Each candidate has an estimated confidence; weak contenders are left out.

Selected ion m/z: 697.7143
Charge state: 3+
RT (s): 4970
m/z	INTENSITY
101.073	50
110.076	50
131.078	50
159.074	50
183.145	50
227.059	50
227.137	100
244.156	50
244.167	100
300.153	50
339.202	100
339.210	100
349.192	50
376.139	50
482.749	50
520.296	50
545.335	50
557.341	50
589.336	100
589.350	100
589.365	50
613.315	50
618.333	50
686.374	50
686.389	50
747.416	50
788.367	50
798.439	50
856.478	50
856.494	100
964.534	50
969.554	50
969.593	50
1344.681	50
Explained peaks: {"b2": 159.074, "y2-17": 227.137, "y2": 244.167, "internal-GLE": 300.153, "internal-PLQ": 339.202, "internal-PLQHL": 589.350, "b11^2+": 618.333, "y6": 686.374, "b7": 747.416, "y8": 856.478, "y9": 969.554, "y12": 1344.681}
Assignment: SAPLQHLPYDLGLELEAPK - probable
Formula: C96H151N23O29 | Error: +7.8 ppm | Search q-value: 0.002 | Residues whose order the peaks leave open: S1-A2, P3-L7, P8-D10, G12-L13, E14-A17, P18-K19

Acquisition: Organism: Chlamydomonas reinhardtii. Protease: trypsin. The spectra were recorded on TripleTOF 5600.